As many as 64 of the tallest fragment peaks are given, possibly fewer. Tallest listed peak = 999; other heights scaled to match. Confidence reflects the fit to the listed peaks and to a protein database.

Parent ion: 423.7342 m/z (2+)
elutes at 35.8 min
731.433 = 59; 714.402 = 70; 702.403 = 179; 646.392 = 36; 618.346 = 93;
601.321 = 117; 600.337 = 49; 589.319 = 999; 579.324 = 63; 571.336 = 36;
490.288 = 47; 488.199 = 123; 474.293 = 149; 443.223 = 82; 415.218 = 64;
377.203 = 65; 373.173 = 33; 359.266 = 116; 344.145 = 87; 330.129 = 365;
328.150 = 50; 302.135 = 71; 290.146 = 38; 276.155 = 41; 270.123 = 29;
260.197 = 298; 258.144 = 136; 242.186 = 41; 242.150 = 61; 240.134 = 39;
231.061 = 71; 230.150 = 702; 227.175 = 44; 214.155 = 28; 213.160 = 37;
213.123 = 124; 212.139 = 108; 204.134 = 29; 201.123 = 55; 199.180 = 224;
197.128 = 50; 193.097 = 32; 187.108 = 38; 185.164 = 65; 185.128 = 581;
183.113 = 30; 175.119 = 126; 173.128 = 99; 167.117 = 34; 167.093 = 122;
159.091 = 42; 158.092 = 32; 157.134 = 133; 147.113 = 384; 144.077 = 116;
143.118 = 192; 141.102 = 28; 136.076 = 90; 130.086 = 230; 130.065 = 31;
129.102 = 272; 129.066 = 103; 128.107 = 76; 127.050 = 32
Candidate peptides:
1. [Carbamidomethyl]-SLDDVIK (high, 85%)
2. none of these (very low, 15%)
Formula: C36H63N9O14 | Monoisotopic mass: 845.4494 Da | Precursor mass error: +5.2 ppm | Intensity explained: 55% | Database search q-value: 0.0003 | Protein: Aldehyde dehydrogenase 1A1 (ALDH1A1, P00352) | Neutral mass: 845.454 Da | Order taken from the database: none
Fragment annotation:
- 129.102: y1-H2O
- 130.086: y1-NH3
- 147.113: y1
- 185.164: int VI-CO
- 213.160: int VI
- 230.150: a2
- 231.061: int DD
- 240.134: b2-H2O
- 242.186: y2-H2O
- 258.144: b2
- 260.197: y2
- 330.129: int DDV
- 344.145: int LDD
- 359.266: y3
- 373.173: b3
- 415.218: precursor-NH3^2
- 474.293: y4
- 488.199: b4
- 589.319: y5
- 702.403: y6

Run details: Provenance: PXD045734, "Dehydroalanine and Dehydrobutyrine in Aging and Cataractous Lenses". The origin of the sample is Homo sapiens. Experimental condition: material: lens fiber cells; extract: urea-insoluble fraction; lens region: cortex. Proteins were cut into peptides with trypsin. Acquisition: HCD on Q Exactive.